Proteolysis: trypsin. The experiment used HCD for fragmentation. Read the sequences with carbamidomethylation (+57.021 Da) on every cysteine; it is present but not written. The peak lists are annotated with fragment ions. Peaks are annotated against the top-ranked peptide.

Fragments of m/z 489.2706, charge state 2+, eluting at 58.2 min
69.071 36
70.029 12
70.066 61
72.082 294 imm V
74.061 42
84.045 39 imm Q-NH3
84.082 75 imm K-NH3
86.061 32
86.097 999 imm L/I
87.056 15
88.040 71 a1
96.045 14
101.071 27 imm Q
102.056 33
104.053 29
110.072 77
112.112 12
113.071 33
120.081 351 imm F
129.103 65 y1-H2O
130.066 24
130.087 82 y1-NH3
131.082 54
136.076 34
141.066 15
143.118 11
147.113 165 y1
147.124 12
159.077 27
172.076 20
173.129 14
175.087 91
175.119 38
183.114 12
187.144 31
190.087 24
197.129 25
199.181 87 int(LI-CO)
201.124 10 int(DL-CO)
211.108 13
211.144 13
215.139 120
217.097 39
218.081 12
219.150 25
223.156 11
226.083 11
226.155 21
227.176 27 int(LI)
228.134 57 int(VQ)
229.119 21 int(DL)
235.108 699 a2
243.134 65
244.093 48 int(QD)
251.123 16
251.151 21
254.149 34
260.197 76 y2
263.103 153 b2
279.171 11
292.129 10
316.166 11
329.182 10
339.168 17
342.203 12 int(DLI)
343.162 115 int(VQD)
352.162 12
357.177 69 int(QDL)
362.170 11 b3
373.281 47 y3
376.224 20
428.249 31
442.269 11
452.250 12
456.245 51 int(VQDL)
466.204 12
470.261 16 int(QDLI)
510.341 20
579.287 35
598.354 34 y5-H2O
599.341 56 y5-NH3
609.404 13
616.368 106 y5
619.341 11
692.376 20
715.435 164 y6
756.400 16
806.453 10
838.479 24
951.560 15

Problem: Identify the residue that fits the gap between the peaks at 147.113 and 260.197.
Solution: Taking the difference yields 113.084, in agreement with leucine or isoleucine (L/I), residue mass 113.084.

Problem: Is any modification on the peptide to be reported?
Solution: No reportable modification.

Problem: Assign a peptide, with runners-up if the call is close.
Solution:
1. DFVQDLIK [confident, 98%]

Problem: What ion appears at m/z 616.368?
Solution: m/z 616.368 is assigned as y5, that is, the last 5 residues (QDLIK), charge 1+.

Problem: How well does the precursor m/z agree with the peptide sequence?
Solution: Error in ppm: +3.8 (calculated m/z 489.2687).